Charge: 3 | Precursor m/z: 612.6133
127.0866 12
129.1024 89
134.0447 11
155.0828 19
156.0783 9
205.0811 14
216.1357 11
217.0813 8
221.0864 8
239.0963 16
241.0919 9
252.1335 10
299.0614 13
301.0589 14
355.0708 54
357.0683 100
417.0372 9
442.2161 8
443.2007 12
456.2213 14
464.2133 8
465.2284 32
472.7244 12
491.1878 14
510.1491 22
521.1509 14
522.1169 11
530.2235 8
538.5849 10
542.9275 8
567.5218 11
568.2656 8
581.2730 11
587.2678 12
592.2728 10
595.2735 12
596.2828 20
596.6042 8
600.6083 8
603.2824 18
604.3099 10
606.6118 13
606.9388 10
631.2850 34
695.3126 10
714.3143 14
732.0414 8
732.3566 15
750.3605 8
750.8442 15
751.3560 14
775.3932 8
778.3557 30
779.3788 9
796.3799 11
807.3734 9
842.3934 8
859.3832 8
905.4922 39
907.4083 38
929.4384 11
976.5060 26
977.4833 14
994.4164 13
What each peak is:
ion	m/z
y1	134.0447
b3-NH3 2+	156.0783
y2	205.0811
b4	443.2007
y8-H2O 2+	456.2213
y4	464.2133
y8 2+	465.2284
b5	530.2235
b11-H2O 2+	596.2828
y10 2+	603.2824
prec-H2O 3+	606.6118
prec-NH3 3+	606.9388
b6	631.2850
y6	714.3143
b13 2+	750.8442
b7	778.3557
b14-H2O 2+	807.3734
y7	842.3934
b8	907.4083
y8	929.4384
b9	994.4164
Possible peptides:
  NRGDSTFESKSYKMAD	secure, 99%
Modifications: none; Calculated monoisotopic mass: 1834.8156 Da; Error: +1.4 ppm; Matched intensity: 32%; Organism: Homo sapiens; Precursor neutral mass: 1834.818 Da

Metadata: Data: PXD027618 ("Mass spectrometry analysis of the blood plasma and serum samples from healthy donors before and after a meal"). The specimen is from Homo sapiens. The experiment did not involve protease digestion of the sample. Spectra from Q Exactive HF.